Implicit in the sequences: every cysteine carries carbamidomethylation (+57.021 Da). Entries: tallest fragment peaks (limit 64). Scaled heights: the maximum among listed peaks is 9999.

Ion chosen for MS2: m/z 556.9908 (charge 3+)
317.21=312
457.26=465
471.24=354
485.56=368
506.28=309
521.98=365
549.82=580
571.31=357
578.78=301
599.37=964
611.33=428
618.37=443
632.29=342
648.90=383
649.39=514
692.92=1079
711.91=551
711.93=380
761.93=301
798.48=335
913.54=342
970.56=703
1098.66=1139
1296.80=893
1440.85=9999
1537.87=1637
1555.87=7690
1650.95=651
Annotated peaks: y3 +VAK 317.21 | y9 913.54 | y9 2+ 457.26 | y10 +G 970.56 | y11 +K 1098.66 | y11 2+ 549.82 | y12 2+ +V 599.37 | y13 +V 1296.80 | y13 2+ 648.90 | y15 +GS 1440.85 | y16 +D 1555.87 | b6 571.31 | b16 2+ 761.93 | y8-H2O 798.48 | y15-H2O 2+ 711.91 | y16-H2O 1537.87 | b13-H2O 2+ 611.33
Top candidate: IDGSVVKGPSLADLVAK
Assignment confidence: very high
Mods: none
Elemental formula: C74H129N19O24
Calculated monoisotopic mass: 1667.9458 Da
Precursor error: +2.9 ppm
Explained intensity: 84%
Bonds covered: 9 of 16
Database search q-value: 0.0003
Measured neutral mass: 1667.951 Da

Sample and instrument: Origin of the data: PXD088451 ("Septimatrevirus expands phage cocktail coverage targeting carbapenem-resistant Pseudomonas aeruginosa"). The digest was prepared with trypsin. Tandem mass spectra were obtained on timsTOF HT.